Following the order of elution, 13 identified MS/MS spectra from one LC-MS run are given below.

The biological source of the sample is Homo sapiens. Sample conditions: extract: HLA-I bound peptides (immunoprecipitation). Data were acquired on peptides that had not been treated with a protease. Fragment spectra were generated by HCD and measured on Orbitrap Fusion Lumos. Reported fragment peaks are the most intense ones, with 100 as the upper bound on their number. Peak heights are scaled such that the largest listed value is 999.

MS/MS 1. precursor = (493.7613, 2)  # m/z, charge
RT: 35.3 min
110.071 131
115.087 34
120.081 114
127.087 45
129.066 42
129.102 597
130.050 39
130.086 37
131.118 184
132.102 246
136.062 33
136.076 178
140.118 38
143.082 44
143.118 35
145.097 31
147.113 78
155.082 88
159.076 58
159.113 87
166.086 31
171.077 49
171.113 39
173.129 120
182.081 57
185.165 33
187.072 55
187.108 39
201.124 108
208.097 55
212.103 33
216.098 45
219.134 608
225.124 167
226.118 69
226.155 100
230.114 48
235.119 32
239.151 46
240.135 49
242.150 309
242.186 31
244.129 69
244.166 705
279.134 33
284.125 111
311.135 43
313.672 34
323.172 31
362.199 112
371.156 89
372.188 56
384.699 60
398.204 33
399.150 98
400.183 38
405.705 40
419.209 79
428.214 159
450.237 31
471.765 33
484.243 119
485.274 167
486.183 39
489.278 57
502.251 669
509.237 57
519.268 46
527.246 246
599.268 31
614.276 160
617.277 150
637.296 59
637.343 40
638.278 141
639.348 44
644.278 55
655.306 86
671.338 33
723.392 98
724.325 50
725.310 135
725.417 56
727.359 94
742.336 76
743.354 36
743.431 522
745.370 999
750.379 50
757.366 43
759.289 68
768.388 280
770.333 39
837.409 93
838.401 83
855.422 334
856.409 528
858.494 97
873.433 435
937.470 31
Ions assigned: 132.102 is y1; 219.134 is y2; 502.251 is y5; 617.277 is y6; 745.370 is y7; 873.433 is y8; 242.150 is b2; 485.274 is b4; 639.348 is b6; 768.388 is b7; 384.699 is b7++; 855.422 is b8; 428.214 is b8++; 201.124 is y2-H2O; 484.243 is y5-H2O; 599.268 is y6-H2O; 727.359 is y7-H2O; 856.409 is y8-NH3; 225.124 is b2-NH3; 750.379 is b7-H2O; 837.409 is b8-H2O; 838.401 is b8-NH3; 419.209 is b8-H2O++; 127.087 is int. PG-CO; 155.082 is int. PG; 159.076 is int. GE-CO; 187.072 is int. GE; 244.129 is int. KD; 284.125 is int. PGE; 371.156 is int. PGES; 372.188 is int. QKD; 398.204 is int. KDPG; 399.150 is int. DPGE
Sequence: IQKDPGESL [very strong, 99%]

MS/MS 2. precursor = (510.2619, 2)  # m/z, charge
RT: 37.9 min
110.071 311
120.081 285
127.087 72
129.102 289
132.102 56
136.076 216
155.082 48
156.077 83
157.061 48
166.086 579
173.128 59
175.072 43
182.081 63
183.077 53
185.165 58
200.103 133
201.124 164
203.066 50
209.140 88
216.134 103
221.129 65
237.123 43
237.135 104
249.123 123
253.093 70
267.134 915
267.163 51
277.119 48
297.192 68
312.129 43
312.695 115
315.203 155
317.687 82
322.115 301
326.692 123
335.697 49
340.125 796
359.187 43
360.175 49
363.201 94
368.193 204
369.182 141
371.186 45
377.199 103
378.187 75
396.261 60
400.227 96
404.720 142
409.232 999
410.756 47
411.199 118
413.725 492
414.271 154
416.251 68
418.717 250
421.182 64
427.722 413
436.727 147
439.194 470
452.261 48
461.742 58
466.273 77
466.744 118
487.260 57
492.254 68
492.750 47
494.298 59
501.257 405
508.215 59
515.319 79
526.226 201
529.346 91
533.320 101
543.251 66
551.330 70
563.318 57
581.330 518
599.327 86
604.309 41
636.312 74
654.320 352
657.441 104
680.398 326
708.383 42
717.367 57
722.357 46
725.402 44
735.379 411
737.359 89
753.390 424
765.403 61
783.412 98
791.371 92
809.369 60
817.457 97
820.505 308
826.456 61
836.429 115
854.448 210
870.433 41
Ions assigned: 166.086 is y1; 267.134 is y2; 494.298 is y4; 581.330 is y5; 680.398 is y6; 817.457 is y7; 409.232 is y7++; 466.744 is y8++; 203.066 is b2; 340.125 is b3; 439.194 is b4; 526.226 is b5; 654.320 is b6; 753.390 is b7; 377.199 is b7++; 427.722 is b8++; 249.123 is y2-H2O; 563.318 is y5-H2O; 400.227 is y7-H2O++; 322.115 is b3-H2O; 421.182 is b4-H2O; 508.215 is b5-H2O; 636.312 is b6-H2O; 735.379 is b7-H2O; 368.193 is b7-H2O++; 836.429 is b8-H2O; 418.717 is b8-H2O++; 175.072 is a2; 312.129 is a3; 411.199 is a4; 501.257 is p-H2O++; 173.128 is int. VT-CO; 201.124 is int. VT; 209.140 is int. HV-CO; 216.134 is int. SK; 237.135 is int. HV; 253.093 is int. DH; 297.192 is int. VSK-H2O; 315.203 is int. VSK; 414.271 is int. VSKV; 416.251 is int. SKVT; 452.261 is int. HVSK; 110.071 is immonium H; 120.081 is immonium F
Sequence: SDHVSKVTF [very strong, 99%]

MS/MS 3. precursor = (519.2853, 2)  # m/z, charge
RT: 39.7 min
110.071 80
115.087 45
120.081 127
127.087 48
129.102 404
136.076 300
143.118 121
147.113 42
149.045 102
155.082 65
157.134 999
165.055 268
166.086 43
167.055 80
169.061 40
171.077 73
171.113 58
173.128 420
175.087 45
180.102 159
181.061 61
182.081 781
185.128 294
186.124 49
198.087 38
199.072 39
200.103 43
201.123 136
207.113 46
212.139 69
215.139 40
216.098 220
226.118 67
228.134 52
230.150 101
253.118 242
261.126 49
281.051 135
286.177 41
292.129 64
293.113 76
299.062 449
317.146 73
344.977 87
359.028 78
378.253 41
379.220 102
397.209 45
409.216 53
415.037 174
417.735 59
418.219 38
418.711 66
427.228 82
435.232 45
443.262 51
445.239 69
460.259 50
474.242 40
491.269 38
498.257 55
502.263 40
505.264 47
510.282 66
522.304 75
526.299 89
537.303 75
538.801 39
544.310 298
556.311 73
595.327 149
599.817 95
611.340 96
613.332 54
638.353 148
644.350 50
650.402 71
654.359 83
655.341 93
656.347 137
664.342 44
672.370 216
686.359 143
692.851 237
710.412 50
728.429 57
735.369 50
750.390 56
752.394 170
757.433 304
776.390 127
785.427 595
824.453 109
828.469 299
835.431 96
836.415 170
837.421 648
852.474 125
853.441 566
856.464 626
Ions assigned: 182.081 is y1; 537.303 is y4; 638.353 is y5; 752.394 is y6; 853.441 is y7; 427.228 is y7++; 185.128 is b2; 286.177 is b3; 728.429 is b7; 292.129 is y2-H2O; 293.113 is y2-NH3; 735.369 is y6-NH3; 835.431 is y7-H2O; 836.415 is y7-NH3; 418.219 is y7-H2O++; 418.711 is y7-NH3++; 157.134 is a2; 510.282 is p-H2O++; 317.146 is int. TNT; 443.262 is int. NTKV; 445.239 is int. TNTK; 136.076 is immonium Y
Sequence: AITNTKVQY [very strong, 99%]
Probably mixed in: SQNVLTKSY [z=2] - 216.098 is b2; 397.209 is y3; 498.257 is y4; 611.340 is y5; 710.412 is y6; 824.453 is y7

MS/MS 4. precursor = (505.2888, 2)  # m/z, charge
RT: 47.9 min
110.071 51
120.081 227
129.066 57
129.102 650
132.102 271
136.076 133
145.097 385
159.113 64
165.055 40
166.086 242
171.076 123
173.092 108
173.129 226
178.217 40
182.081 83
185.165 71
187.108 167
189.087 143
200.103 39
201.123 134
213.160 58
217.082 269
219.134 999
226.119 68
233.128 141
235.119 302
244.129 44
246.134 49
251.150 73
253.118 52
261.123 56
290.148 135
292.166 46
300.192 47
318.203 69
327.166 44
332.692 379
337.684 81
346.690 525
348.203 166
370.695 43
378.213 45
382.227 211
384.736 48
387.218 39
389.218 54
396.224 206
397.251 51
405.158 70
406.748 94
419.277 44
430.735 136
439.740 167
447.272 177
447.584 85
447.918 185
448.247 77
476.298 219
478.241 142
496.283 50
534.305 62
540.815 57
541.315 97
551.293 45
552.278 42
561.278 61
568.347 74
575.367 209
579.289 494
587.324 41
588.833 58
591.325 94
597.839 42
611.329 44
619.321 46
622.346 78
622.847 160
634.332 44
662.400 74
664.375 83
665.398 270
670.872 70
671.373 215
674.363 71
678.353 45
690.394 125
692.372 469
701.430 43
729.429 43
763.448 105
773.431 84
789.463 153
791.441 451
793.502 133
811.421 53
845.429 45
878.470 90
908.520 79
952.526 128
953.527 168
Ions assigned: 132.102 is y1; 219.134 is y2; 318.203 is y3; 568.347 is y5; 665.398 is y6; 397.251 is y7++; 908.520 is y8; 217.082 is b2; 579.289 is b5; 290.148 is b5++; 692.372 is b6; 346.690 is b6++; 791.441 is b7; 396.224 is b7++; 878.470 is b8; 439.740 is b8++; 201.123 is y2-H2O; 300.192 is y3-H2O; 327.166 is b3-H2O; 561.278 is b5-H2O; 674.363 is b6-H2O; 337.684 is b6-H2O++; 773.431 is b7-H2O; 387.218 is b7-H2O++; 430.735 is b8-H2O++; 189.087 is a2; 551.293 is a5; 664.375 is a6; 763.448 is a7; 496.283 is p-H2O++; 159.113 is int. VS-CO; 185.165 is int. LV-CO; 187.108 is int. VS; 213.160 is int. LV; 235.119 is int. PH; 244.129 is int. DK; 251.150 is int. HL; 348.203 is int. PHL; 447.272 is int. PHLV; 476.298 is int. KPHL; 478.241 is int. DKPH; 534.305 is int. PHLVS; 110.071 is immonium H
Sequence: TDKPHLVSL [very strong, 99%]

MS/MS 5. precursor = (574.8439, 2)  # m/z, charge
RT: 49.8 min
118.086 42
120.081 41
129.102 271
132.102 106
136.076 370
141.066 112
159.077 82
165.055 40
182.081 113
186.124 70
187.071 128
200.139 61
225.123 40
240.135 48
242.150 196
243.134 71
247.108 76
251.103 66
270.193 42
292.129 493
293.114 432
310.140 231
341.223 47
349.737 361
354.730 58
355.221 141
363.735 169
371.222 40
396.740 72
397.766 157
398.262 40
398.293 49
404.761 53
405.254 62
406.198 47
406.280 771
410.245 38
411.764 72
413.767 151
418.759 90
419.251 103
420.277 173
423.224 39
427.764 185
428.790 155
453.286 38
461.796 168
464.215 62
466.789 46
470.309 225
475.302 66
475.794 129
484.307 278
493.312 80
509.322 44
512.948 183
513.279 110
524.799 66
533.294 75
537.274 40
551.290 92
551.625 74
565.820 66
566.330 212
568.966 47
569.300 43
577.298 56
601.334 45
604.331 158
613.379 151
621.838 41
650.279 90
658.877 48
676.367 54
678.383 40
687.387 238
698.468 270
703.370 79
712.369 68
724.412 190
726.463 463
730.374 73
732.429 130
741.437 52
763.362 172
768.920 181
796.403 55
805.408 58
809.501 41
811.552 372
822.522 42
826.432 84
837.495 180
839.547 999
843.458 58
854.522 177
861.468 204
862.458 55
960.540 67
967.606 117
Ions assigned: 182.081 is y1; 310.140 is y2; 423.224 is y3; 270.193 is b2; 613.379 is b5; 726.463 is b6; 363.735 is b6++; 839.547 is b7; 420.277 is b7++; 967.606 is b8; 484.307 is b8++; 292.129 is y2-H2O; 293.114 is y2-NH3; 406.198 is y3-NH3; 354.730 is b6-H2O++; 355.221 is b6-NH3++; 822.522 is b7-NH3; 411.764 is b7-NH3++; 475.302 is b8-H2O++; 475.794 is b8-NH3++; 698.468 is a6; 811.552 is a7; 566.330 is p-NH3++; 136.076 is immonium Y
Sequence: RLKTNILQY [very strong, 99%]

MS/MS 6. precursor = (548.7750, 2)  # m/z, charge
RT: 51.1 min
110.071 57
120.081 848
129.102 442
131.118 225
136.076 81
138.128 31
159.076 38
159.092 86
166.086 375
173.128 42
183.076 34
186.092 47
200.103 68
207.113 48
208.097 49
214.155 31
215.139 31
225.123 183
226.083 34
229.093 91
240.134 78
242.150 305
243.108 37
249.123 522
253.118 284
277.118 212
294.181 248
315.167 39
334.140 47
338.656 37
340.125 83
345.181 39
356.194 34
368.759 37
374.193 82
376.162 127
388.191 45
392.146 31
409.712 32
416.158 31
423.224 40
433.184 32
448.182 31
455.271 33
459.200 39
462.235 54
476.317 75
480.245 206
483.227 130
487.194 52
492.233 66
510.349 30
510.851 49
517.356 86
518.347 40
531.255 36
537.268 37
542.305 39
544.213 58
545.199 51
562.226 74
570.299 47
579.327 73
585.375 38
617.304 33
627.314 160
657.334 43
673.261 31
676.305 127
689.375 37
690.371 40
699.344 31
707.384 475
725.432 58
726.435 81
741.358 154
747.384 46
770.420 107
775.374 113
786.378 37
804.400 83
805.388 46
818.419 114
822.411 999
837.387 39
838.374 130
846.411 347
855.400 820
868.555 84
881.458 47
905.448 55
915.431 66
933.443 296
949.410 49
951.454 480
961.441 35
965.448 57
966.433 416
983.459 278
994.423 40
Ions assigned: 166.086 is y1; 294.181 is y2; 423.224 is y3; 480.245 is y4; 627.314 is y5; 741.358 is y6; 855.400 is y7; 983.459 is y8; 492.233 is y8++; 242.150 is b2; 356.194 is b3; 617.304 is b5; 462.235 is y4-H2O; 837.387 is y7-H2O; 838.374 is y7-NH3; 965.448 is y8-H2O; 966.433 is y8-NH3; 483.227 is y8-H2O++; 225.123 is b2-NH3; 214.155 is a2; 315.167 is int. GEK; 334.140 is int. FGE; 376.162 is int. NNF; 433.184 is int. NNFG; 448.182 is int. NFGE; 120.081 is immonium F
Sequence: IQNNFGEKF [very strong, 99%]

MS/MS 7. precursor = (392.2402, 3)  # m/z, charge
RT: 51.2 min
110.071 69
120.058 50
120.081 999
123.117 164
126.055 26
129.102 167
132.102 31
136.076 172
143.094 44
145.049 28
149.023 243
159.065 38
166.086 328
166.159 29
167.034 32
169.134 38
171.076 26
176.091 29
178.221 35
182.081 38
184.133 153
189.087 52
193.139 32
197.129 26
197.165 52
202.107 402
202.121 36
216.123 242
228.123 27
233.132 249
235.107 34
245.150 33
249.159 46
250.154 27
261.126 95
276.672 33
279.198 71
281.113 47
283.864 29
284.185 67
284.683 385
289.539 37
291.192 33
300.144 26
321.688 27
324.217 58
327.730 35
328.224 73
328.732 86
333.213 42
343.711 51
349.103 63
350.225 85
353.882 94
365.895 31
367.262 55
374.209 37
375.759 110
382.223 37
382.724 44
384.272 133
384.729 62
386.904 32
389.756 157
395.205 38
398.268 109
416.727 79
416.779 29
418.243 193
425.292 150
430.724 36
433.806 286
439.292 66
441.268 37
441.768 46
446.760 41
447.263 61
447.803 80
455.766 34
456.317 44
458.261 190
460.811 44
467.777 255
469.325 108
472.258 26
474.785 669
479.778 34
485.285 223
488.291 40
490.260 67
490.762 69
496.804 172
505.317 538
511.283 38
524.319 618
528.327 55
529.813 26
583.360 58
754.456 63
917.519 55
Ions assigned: 166.086 is y1; 281.113 is y2; 398.268 is b6++; 447.803 is b7++; 505.317 is b8++; 120.081 is b2-H2O++; 276.672 is b4-NH3++; 333.213 is b5-NH3++; 389.756 is b6-NH3++; 439.292 is b7-NH3++; 496.804 is b8-NH3++; 441.268 is int. QRR
Sequence: KQRRLLVDF [strong, 90%]

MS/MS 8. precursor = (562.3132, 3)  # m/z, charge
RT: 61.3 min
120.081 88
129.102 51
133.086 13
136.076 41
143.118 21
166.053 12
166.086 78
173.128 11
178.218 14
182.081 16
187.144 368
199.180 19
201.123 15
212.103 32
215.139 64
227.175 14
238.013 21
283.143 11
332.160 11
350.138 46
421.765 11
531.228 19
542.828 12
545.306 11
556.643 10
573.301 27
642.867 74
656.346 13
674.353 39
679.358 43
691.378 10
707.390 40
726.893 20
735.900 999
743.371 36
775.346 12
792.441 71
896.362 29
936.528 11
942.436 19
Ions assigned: 421.765 is y7++; 542.828 is y9++; 642.867 is y11++; 707.390 is y12++; 735.900 is y13++; 792.441 is y14++; 215.139 is b2; 227.175 is y2-H2O; 726.893 is y13-H2O++; 187.144 is a2; 556.643 is p-NH3+++
Sequence: TLGEAEIERERGVIL [strong, 90%]

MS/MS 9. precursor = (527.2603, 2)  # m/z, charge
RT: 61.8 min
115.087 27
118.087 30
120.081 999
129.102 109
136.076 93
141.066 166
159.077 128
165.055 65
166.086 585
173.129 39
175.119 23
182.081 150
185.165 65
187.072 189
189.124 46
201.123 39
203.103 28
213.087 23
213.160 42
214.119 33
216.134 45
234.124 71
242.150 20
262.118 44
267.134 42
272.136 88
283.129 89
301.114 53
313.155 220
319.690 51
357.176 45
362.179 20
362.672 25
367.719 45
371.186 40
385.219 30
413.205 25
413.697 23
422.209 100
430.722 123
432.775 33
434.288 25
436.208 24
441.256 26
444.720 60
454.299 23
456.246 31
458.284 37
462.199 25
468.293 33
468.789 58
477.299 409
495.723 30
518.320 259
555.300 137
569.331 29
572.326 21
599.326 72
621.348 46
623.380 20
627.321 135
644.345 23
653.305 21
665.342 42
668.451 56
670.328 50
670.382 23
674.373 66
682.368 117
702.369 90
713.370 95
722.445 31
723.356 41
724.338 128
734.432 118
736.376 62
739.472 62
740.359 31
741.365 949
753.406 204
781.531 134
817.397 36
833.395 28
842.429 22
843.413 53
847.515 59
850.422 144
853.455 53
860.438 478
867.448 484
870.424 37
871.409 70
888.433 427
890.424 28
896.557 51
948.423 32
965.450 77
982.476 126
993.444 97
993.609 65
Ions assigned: 166.086 is y1; 313.155 is y2; 682.368 is y5; 753.406 is y6; 867.448 is y7; 982.476 is y8; 187.072 is b2; 301.114 is b3; 627.321 is b6; 741.365 is b7; 371.186 is b7++; 888.433 is b8; 444.720 is b8++; 665.342 is y5-NH3; 736.376 is y6-NH3; 850.422 is y7-NH3; 965.450 is y8-NH3; 723.356 is b7-H2O; 724.338 is b7-NH3; 362.179 is b7-H2O++; 362.672 is b7-NH3++; 870.424 is b8-H2O; 871.409 is b8-NH3; 436.208 is b8-NH3++; 159.077 is a2; 599.326 is a6; 713.370 is a7; 860.438 is a8; 214.119 is int. VN; 234.124 is int. NF-CO; 262.118 is int. NF; 441.256 is int. NARV; 120.081 is immonium F
Sequence: ADNARVNFF [very strong, 99%]
Probably mixed in: RDLPRLLAV [z=2] - 118.087 is y1; 189.124 is y2; 272.136 is b2; 385.219 is b3; 668.451 is y6; 781.531 is y7; 896.557 is y8

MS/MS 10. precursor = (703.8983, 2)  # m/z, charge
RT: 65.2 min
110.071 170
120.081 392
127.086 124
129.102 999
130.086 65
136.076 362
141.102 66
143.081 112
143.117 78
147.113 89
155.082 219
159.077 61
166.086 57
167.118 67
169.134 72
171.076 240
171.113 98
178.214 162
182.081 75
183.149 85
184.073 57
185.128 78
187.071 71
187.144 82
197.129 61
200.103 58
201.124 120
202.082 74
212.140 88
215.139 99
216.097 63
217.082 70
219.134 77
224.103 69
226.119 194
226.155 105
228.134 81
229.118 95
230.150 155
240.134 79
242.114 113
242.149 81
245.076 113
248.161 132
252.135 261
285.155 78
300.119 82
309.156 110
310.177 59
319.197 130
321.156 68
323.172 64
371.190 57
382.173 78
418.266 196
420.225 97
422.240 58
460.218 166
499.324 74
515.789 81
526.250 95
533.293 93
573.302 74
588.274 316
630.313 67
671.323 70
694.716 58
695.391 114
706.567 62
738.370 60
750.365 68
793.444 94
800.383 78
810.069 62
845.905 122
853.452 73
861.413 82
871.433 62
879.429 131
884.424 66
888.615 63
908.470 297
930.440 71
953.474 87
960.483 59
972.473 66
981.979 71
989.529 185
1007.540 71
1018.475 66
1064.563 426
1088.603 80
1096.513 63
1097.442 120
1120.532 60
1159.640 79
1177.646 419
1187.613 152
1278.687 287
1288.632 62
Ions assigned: 147.113 is y1; 248.161 is y2; 319.197 is y3; 418.266 is y4; 533.293 is y5; 793.444 is y7; 908.470 is y8; 1007.540 is y9; 1064.563 is y10; 1177.646 is y11; 1278.687 is y12; 230.150 is b2; 499.324 is b5; 989.529 is b9; 1088.603 is b10; 1159.640 is b11; 129.102 is y1-H2O; 130.086 is y1-NH3; 212.140 is b2-H2O; 695.391 is p-NH3++; 120.081 is immonium F
Sequence: KTLGVDFIDVATK [very strong, 99%]

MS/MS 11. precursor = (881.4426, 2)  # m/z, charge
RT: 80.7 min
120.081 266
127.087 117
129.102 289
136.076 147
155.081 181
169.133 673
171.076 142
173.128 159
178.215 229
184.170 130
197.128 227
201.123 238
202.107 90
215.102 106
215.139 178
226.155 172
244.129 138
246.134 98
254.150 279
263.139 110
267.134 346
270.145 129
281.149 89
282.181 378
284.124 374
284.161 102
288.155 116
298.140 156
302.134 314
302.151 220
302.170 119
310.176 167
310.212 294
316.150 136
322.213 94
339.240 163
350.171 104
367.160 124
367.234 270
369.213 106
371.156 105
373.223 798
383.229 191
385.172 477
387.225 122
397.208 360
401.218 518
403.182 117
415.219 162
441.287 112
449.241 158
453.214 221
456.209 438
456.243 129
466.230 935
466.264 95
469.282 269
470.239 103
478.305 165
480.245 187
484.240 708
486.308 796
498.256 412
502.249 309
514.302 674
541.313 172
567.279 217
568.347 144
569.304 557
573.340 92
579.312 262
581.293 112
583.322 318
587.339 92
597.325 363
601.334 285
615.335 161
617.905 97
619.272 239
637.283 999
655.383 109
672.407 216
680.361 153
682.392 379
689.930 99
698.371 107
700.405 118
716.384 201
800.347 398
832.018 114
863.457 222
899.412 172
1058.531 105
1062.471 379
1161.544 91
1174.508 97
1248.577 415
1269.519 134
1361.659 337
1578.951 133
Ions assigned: 310.176 is y2; 637.283 is y5; 800.347 is y6; 899.412 is y7; 1062.471 is y8; 1161.544 is y9; 1248.577 is y10; 1361.659 is y11; 302.151 is b3; 401.218 is b4; 514.302 is b5; 601.334 is b6; 700.405 is b7; 863.457 is b8; 619.272 is y5-H2O; 583.322 is b6-H2O; 682.392 is b7-H2O; 373.223 is a4; 486.308 is a5; 573.340 is a6; 672.407 is a7; 254.150 is int. GPV; 310.212 is int. PVL; 350.171 is int. SVY; 367.234 is int. GPVL; 449.241 is int. SVYV; 456.209 is int. PDDK; 120.081 is immonium F; 136.076 is immonium Y
Sequence: FGPVLSVYVYPDDKY [very strong, 99%]

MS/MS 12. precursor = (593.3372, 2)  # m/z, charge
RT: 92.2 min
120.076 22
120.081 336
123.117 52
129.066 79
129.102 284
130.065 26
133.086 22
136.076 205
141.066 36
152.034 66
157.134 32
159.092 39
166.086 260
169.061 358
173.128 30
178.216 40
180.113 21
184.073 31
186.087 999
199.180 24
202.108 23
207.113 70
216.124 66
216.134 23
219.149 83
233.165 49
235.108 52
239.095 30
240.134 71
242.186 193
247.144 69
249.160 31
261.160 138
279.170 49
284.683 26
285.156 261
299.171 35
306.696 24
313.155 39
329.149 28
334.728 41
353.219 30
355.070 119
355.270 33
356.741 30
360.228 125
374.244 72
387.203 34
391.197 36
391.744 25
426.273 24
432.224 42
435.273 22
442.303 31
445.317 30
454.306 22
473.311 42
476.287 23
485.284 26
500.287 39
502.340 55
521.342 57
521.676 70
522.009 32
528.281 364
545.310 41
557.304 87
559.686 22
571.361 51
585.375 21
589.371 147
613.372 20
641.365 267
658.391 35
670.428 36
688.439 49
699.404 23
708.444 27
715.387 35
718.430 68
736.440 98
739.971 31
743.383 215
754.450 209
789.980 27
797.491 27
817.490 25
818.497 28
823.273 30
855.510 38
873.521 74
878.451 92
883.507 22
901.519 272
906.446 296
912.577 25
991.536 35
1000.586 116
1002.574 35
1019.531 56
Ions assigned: 166.086 is y1; 313.155 is y2; 528.281 is y4; 641.365 is y5; 754.450 is y6; 901.519 is y7; 1000.586 is y8; 186.087 is b2; 285.156 is b3; 432.224 is b4; 545.310 is b5; 658.391 is b6; 873.521 is b8; 736.440 is y6-H2O; 883.507 is y7-H2O; 169.061 is b2-NH3; 855.510 is b8-H2O; 1002.574 is b9-H2O; 207.113 is int. SF-CO; 216.134 is int. KS; 219.149 is int. VF-CO; 233.165 is int. FL-CO; 235.108 is int. SF; 242.186 is int. LK; 247.144 is int. VF; 261.160 is int. FL; 355.270 is int. LLK; 360.228 is int. VFL; 374.244 is int. FLL; 442.303 is int. LLKS; 473.311 is int. VFLL; 476.287 is int. LKSF; 502.340 is int. FLLK; 120.081 is immonium F
Sequence: GQVFLLKSFF [very strong, 99%]

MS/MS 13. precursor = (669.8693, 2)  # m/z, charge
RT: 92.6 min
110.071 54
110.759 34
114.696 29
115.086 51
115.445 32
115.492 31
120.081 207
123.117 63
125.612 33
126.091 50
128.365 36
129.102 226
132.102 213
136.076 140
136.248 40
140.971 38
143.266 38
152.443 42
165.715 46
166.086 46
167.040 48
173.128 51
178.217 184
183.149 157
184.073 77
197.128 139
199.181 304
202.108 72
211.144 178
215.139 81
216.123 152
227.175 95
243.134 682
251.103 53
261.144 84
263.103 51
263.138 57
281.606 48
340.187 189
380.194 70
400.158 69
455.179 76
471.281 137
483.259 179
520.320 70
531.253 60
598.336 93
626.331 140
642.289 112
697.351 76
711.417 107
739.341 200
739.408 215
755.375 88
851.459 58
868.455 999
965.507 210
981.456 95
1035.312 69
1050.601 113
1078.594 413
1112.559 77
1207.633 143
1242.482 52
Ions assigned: 132.102 is y1; 261.144 is y2; 471.281 is y4; 1112.559 is y9; 227.175 is b2; 626.331 is b5; 739.408 is b6; 868.455 is b7; 965.507 is b8; 483.259 is b8++; 1078.594 is b9; 1207.633 is b10; 243.134 is y2-H2O; 199.181 is a2; 598.336 is a5; 711.417 is a6; 1050.601 is a9; 183.149 is int. PI-CO; 211.144 is int. PI; 263.103 is int. FD; 340.187 is int. LEP; 380.194 is int. HLE; 400.158 is int. FDH; 110.071 is immonium H; 120.081 is immonium F
Sequence: LLFDHLEPIEL [very strong, 99%]